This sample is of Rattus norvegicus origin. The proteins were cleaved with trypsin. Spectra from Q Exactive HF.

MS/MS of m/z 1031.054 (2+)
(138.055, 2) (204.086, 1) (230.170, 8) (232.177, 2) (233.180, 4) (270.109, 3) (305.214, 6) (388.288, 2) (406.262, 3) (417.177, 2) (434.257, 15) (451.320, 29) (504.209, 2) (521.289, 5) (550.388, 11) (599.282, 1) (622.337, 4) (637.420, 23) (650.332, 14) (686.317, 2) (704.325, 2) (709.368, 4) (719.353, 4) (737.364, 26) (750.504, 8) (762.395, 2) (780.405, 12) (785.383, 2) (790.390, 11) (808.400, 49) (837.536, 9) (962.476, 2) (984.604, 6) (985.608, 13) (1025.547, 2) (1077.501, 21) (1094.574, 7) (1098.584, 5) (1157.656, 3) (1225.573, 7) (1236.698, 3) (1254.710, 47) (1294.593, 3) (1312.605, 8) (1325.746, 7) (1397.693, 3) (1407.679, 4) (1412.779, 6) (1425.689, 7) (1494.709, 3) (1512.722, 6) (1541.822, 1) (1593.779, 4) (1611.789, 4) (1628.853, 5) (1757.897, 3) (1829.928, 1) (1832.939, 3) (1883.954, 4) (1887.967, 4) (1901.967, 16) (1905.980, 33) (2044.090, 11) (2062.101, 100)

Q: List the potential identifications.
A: {"(tmtpro)-ESESAPGDFSLSVK(tmtpro)": 0.99}

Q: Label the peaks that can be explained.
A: 270.11 [int. PGD]; 305.21 [tag ion]; 406.26 [a1]; 417.18 [int. PGDF]; 434.26 [b1]; 451.32 [y1]; 504.21 [int. PGDFS]; 521.29 [b2]; 550.39 [y2]; 622.34 [a3]; 637.42 [y3]; 650.33 [b3]; 709.37 [a4]; 719.35 [b4-H2O]; 737.36 [b4]; 750.50 [y4]; 762.40 [y12-NH3++]; 780.41 [a5]; 790.39 [b5-H2O]; 808.40 [b5]; 837.54 [y5]; 962.48 [b7]; 984.60 [y6]; 1077.50 [b8]

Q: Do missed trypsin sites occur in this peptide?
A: Missed cleavages: none.

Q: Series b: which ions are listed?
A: b1, b2, b3, b4, b5, b7 and b8.

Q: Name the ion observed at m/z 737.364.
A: Identity of m/z 737.364: b4 - the first 4 residues (ESES), charge 1+.

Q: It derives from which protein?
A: Growth factor receptor-bound protein 2 (Grb2, P62994), residues 87 to 100.